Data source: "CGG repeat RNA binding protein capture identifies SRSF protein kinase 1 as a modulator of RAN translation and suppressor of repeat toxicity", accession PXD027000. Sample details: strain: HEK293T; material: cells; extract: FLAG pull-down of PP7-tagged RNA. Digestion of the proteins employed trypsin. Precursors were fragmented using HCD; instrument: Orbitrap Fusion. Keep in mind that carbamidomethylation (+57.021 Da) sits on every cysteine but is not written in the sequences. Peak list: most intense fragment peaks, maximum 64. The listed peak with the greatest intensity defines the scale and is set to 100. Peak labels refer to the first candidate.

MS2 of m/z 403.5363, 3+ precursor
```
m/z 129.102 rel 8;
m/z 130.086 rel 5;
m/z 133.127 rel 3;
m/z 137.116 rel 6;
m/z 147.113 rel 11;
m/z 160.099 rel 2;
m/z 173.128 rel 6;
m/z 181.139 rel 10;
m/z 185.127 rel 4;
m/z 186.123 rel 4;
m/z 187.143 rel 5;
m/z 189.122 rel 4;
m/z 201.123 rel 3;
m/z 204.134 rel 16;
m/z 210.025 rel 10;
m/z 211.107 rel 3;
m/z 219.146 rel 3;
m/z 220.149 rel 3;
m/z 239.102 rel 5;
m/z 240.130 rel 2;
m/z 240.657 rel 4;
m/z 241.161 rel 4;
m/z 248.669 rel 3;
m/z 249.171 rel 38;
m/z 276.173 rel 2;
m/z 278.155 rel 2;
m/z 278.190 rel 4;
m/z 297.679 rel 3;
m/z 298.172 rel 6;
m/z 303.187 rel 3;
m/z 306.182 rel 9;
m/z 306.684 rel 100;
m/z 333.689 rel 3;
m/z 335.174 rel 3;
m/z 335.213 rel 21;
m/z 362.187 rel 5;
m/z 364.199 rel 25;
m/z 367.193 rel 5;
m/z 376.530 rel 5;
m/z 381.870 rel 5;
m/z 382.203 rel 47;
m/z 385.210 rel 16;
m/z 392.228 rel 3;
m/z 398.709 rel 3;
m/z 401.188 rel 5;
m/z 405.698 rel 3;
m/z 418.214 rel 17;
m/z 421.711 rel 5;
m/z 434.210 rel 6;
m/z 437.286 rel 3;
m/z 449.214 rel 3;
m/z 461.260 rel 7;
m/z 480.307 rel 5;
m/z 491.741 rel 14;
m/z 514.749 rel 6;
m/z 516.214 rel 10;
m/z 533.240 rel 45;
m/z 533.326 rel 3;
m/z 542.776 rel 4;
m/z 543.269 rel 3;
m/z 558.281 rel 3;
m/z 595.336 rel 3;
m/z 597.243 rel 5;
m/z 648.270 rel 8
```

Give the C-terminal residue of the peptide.
Arginine, written R.

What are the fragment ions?
181.139 [y1 +R[Label:13C(6)]], 278.190 [y2 +P], 335.213 [y3 +G], 249.171 [y4²⁺ +R[Label:13C(6)]], 306.684 [y5²⁺ +D], 364.199 [y6²⁺ +D], 421.711 [y7²⁺ +D], 220.149 [b2 +R[Label:13C(6)]G], 597.243 [b5 +M[Oxidation]DD], 480.307 [y4-NH3], 240.657 [y4-NH3²⁺], 595.336 [y5-NH3], 297.679 [y5-H2O²⁺], 298.172 [y5-NH3²⁺], 303.187 [b3-CH4SO], 418.214 [b4-CH4SO], 533.240 [b5-CH4SO], 648.270 [b6-CH4SO], 382.203 [prec-CH4SO³⁺]

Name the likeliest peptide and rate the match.
R[Label:13C(6)]GM[Oxidation]DDDR[Label:13C(6)]GPR[Label:13C(6)], 99%

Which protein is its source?
Eukaryotic translation initiation factor 3 subunit A (EIF3A, Q14152), residues 960 to 969.